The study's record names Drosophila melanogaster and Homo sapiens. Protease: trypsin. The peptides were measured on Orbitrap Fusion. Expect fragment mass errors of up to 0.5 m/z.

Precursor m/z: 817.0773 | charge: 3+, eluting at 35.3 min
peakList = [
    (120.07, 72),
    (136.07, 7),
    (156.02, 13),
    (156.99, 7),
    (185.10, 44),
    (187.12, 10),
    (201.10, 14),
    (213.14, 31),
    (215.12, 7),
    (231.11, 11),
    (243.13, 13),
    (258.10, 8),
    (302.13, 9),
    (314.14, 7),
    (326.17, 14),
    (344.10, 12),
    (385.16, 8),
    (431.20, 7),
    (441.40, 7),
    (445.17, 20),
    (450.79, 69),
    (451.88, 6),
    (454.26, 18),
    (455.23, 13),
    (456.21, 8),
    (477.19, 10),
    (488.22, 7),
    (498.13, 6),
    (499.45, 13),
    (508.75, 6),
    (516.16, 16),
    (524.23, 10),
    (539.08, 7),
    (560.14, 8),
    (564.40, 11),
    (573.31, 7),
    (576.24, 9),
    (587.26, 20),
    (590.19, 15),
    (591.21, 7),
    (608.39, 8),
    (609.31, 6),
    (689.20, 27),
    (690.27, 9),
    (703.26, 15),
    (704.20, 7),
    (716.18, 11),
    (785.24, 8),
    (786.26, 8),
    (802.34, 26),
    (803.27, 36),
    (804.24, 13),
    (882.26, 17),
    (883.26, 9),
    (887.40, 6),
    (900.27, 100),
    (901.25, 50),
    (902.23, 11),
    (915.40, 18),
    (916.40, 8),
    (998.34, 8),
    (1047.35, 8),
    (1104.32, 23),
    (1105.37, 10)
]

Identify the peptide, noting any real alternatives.
VILEYALITEAEGFPSEAATTSH
Match confidence: high
Also possible: none

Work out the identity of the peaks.
156.02 (y1) | 243.13 (y2) | 344.10 (y3) | 445.17 (y4) | 516.16 (y5) | 587.26 (y6) | 716.18 (y7) | 803.27 (y8) | 900.27 (y9) | 450.79 (y9^2) | 1047.35 (y10) | 524.23 (y10^2) | 213.14 (b2) | 326.17 (b3) | 689.20 (b6) | 802.34 (b7) | 915.40 (b8) | 498.13 (y5-H2O) | 785.24 (y8-H2O) | 882.26 (y9-H2O) | 608.39 (y12-H2O^2) | 185.10 (a2) | 590.19 (a5) | 887.40 (a8) | 1104.32 (y11 or b21^2) | 120.07 (immonium F) | 136.07 (immonium Y) | 690.27 (b6 iso1) | 804.24 (y8 iso1) | 883.26 (y9-H2O iso1) | 901.25 (y9 iso1)